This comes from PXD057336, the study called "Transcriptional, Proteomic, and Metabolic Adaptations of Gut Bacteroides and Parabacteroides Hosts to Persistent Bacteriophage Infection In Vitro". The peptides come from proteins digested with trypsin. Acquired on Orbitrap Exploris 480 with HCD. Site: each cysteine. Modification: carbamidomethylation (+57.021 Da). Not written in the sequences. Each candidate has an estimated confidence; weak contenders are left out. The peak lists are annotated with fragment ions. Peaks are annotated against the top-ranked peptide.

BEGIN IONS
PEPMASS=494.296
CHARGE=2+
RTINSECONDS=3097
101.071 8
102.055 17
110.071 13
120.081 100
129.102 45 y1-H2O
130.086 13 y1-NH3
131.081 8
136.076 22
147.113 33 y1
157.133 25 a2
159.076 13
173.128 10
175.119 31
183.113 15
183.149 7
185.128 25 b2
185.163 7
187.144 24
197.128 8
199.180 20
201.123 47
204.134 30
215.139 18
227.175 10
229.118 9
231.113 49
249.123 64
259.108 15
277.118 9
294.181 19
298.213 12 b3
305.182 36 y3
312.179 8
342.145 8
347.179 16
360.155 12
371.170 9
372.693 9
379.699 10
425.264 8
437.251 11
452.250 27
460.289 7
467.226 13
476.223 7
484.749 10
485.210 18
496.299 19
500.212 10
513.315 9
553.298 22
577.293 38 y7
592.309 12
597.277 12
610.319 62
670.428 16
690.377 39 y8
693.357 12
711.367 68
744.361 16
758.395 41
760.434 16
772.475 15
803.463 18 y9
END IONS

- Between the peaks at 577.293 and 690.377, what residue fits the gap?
  A residue mass of 113.084, that of leucine or isoleucine (L/I), matches the observed gap of 113.084.

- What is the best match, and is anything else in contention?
  ALILGTGGASK, probability 0.99
Further peaks fit a co-eluting peptide: EFTGTFTGK, charge 2, m/z 494.24; its peaks: y2 = 204.134; b2 = 277.118; y4 = 452.250; y5 = 553.298; y6 = 610.319; y7 = 711.367